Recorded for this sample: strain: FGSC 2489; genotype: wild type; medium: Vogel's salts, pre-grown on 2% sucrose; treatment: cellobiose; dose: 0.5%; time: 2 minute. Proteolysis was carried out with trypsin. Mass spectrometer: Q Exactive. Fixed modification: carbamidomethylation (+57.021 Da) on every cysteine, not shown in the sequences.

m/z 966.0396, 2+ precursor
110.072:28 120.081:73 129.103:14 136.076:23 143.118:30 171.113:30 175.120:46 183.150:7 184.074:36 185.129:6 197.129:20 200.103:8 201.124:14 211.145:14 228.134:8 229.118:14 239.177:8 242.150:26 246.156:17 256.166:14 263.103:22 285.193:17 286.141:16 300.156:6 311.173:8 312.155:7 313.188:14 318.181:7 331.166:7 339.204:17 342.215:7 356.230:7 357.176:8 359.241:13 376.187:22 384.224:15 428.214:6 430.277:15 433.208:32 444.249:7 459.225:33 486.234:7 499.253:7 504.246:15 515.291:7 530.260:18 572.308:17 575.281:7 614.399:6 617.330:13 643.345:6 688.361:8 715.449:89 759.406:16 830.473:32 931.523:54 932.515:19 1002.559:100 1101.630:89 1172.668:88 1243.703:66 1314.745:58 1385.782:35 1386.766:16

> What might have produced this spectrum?
GLFDLAAAAVATDTALALAR (0.90)

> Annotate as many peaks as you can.
1002.559	y10
1101.630	y11
715.449	y7
1172.668	y12
120.081	imm F
1243.703	y13
1314.745	y14
931.523	y9
175.120	y1
1385.782	y15
830.473	y8
433.208	b4
171.113	b2
143.118	a2
242.150	int. AAV
376.187	int. LFD
263.103	int. FD
246.156	y2
759.406	b8
430.277	y4
229.118	int. DL
313.188	int. AAAV
256.166	int. LAA
201.124	int. DL-CO
617.330	b6
359.241	y3
688.361	b7
318.181	b3
342.215	y3-NH3
614.399	y6
185.129	int. LA
300.156	int. DLA

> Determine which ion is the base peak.
m/z 1002.559 represents y10, namely the last 10 residues (ATDTALALAR), charge 1+.

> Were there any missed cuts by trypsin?
No missed sites.

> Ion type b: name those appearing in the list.
b2, b3, b4, b6, b7 and b8.

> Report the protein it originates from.
DUF6604 domain-containing protein (NCU17105, V5IKP8), residues 257 to 276.